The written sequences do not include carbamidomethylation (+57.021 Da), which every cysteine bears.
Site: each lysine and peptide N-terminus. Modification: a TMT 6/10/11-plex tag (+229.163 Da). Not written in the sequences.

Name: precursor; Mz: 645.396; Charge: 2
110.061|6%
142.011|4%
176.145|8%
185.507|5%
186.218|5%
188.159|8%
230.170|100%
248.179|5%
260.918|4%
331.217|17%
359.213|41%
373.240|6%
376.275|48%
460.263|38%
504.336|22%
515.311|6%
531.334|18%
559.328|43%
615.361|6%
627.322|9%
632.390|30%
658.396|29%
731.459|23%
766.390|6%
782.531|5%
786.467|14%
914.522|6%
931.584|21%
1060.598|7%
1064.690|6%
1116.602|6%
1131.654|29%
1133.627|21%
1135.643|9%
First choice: ETVVQQK, probability 99%
Mods: only the fixed ones
Monoisotopic mass: 1288.7756 Da
Cleavages seen: 6 of 6
Protein match: Neuronal pentraxin-2 (NPTX2, P47972)
Species: Homo sapiens
Neutral mass: 1288.777 Da
Residues the ladder does not order: none
Annotated peaks: 230.17 tag ion, 331.22 a1, 359.21 b1, 376.28 y1, 460.26 b2, 504.34 y2, 531.33 a3, 559.33 b3, 615.36 y3-NH3, 632.39 y3, 658.40 b4, 731.46 y4, 786.47 b5, 914.52 b6, 931.58 y6

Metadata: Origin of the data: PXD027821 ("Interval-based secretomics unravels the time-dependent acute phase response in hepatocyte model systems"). The biological source of the sample is Homo sapiens. The sample: material: secretome (cell culture supernatant). Digestion of the proteins employed trypsin. Analysis was carried out on Q Exactive.